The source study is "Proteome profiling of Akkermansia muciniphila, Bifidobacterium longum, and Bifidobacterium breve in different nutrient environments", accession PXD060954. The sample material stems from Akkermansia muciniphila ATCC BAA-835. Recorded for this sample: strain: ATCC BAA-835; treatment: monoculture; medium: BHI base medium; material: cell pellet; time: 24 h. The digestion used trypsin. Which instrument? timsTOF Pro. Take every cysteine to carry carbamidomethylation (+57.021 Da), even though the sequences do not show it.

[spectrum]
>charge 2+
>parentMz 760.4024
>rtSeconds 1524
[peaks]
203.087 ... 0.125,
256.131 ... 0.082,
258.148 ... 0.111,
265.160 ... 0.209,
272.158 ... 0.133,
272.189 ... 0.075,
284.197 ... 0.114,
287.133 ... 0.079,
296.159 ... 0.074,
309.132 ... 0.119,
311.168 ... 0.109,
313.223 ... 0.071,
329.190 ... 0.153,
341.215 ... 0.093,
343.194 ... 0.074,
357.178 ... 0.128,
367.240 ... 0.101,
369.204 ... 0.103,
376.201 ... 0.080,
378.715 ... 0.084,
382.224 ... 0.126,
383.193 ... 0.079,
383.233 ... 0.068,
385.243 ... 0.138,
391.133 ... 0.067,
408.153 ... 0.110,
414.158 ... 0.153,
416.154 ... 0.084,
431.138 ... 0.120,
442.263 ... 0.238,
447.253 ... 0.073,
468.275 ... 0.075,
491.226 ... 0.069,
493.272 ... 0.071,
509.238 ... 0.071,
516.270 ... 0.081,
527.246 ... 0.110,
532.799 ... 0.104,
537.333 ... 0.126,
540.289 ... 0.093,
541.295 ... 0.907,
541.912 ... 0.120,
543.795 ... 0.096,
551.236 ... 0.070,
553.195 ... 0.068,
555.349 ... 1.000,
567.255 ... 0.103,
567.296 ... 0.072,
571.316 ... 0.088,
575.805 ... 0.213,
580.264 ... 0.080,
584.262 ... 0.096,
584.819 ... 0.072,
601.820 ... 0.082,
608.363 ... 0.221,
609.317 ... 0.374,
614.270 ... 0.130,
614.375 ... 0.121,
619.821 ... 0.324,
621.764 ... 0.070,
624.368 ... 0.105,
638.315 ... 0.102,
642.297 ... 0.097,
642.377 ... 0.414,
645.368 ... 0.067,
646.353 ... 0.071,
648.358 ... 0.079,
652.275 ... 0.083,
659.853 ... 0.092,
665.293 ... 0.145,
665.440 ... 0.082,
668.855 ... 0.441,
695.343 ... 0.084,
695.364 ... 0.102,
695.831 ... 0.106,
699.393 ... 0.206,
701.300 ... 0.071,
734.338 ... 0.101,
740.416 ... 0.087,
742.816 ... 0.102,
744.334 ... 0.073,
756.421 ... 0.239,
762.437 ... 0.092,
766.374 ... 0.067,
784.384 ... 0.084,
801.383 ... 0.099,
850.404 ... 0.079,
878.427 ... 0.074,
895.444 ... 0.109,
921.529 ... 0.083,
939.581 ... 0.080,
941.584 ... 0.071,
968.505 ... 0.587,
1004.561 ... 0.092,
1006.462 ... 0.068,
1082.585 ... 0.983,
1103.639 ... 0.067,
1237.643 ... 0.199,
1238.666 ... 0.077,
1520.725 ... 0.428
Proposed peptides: {"VALTGLSGGPDLSSVF": "99%"}
Mods: none | Formula: C68H110N16O23 | Calculated mass: 1518.7930 Da | Mass error: -1.8 ppm | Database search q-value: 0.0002 | Source protein: Glutamate--tRNA ligase (gltX, B2UN91) | Position in protein: 400-415 | Organism: Akkermansia muciniphila | Measured neutral mass: 1518.790 Da | Stretches of unproven order: V1-L3, P10-D11, L12-S14, V15-F16
Assigned peaks:
| m/z | ion |
|---|---|
| 265.160 | y2 |
| 272.158 | internal-LTG |
| 284.197 | b3 |
| 343.194 | internal-ALTG |
| 367.240 | b4-H2O |
| 383.193 | internal-GPDL |
| 385.243 | b4 |
| 442.263 | b5 |
| 537.333 | b6-H2O |
| 555.349 | b6 |
| 624.368 | b7-H2O |
| 642.377 | b7 |
| 699.393 | b8 |
| 756.421 | b9 |
| 878.427 | y9 |
| 968.505 | b11 |
| 1237.643 | b14-H2O |